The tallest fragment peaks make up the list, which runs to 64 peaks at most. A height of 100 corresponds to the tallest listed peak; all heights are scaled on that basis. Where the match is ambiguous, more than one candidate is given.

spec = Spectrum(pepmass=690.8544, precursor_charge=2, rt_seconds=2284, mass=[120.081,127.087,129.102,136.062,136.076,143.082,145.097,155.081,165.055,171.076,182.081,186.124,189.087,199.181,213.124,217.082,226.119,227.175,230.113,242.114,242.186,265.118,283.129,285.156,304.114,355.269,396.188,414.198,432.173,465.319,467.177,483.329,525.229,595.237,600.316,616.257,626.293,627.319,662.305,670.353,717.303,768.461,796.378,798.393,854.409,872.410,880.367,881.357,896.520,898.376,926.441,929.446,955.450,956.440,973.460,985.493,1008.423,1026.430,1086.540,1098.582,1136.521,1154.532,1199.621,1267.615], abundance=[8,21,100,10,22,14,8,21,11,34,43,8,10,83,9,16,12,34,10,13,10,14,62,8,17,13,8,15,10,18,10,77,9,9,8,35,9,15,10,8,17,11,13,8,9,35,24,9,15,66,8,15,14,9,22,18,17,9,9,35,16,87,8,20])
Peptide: ILKQPSTQSDTY - 0.99
Mods: none
Elemental formula: C60H97N15O22
Calculated monoisotopic mass: 1379.6933 Da
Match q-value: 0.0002
Protein match: RNA polymerase-associated protein CTR9 homolog (CTR9, Q6PD62)
Location: 591-602
Order taken from the database: P5-T7, S9-D10
Assignments:
136.076: immonium Y
171.076: internal-ST-H2O
182.081: y1
189.087: internal-ST
199.181: a2
217.082: internal-DT
226.119: internal-QP
227.175: b2
230.113: internal-TQ
242.186: internal-LK
265.118: y2-H2O
283.129: y2
304.114: internal-SDT
355.269: b3
414.198: internal-QPST
432.173: internal-TQSD
465.319: b4-H2O
467.177: y4-H2O
483.329: b4
595.237: y5-H2O
600.316: b11++
616.257: internal-PSTQSD
768.461: b7
880.367: y8-H2O
881.357: y8-NH3
896.520: b8
898.376: y8
1008.423: y9-H2O
1026.430: y9
1098.582: b10
1136.521: y10-H2O
1154.532: y10
1199.621: b11
1267.615: y11

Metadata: Taxonomy: Homo sapiens. Conditions of this sample: extract: HLA-I bound peptides (immunoprecipitation). Undigested sample; no protease applied. Note that the data were acquired on Orbitrap Fusion Lumos with HCD fragmentation.